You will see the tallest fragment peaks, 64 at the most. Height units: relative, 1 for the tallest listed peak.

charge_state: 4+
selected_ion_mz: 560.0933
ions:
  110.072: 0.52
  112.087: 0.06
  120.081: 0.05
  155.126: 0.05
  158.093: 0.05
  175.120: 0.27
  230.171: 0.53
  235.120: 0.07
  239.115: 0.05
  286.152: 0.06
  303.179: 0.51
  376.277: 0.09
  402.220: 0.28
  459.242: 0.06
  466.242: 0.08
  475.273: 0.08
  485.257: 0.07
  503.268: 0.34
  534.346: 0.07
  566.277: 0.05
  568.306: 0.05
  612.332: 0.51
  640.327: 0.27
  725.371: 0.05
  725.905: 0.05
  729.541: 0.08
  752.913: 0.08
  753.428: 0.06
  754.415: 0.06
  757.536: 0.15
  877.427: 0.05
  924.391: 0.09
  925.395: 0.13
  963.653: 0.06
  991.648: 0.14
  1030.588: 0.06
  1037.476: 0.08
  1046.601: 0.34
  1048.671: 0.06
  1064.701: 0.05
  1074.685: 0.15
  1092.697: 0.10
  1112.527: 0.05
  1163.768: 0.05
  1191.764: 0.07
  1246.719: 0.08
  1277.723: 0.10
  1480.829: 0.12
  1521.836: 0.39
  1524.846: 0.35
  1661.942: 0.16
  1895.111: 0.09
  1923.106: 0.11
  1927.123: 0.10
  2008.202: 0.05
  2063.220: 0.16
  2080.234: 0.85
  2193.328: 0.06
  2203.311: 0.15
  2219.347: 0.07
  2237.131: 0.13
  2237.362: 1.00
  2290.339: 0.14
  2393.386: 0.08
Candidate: [TMT6plex]-IGK[TMT6plex]PHTVPC[Carbamidomethyl]K[TMT6plex]VTGR
Assignment confidence: very strong, 99%
Error: -0.3 ppm; Matched intensity: 39%; Bonds covered: 7 of 13; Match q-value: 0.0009; Protein match: Small ribosomal subunit protein uS5 (RPS2, P15880); Position in protein: 174-187; Protein's organism: Homo sapiens; Neutral mass: 2236.344 Da
Labelled peaks:
- y1+ +R, 175.120
- y6++, 475.273
- y7+ +P, 1046.601
- y9+ +TV, 1246.719
- y11+ +PH, 1480.829
- y13+ +GK[TMT6plex], 1895.111
- b3+ +[TMT6plex]-IGK[TMT6plex], 757.536
- b5+ +PH, 991.648
- b6+ +T, 1092.697
- b7+ +V, 1191.764
- y1-NH3+, 158.093
- b6-H2O+, 1074.685
- a3+, 729.541
- a5+, 963.653
- a6+, 1064.701
- a7+, 1163.768
- prec+, 2237.362
- Imm-H, 110.072
- Imm-R-NH3, 112.087
- intact tag, 230.171

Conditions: Sample species: Homo sapiens. Sample conditions: strain: iPSC line with NKX2-1 GFP and SFTPC tdTomato reporters; material: iPSC-derived alveolar epithelial type 2 cells; genotype: doxycycline-inducible KRAS G12D in AAVS1; extract: whole proteome; tmt mix: doxycycline vs vehicle. Protein digestion was performed with trypsin. These spectra were measured on Q Exactive HF-X. Multiply charged fragments may be listed at their singly charged m/z, since the data were charge-deconvoluted.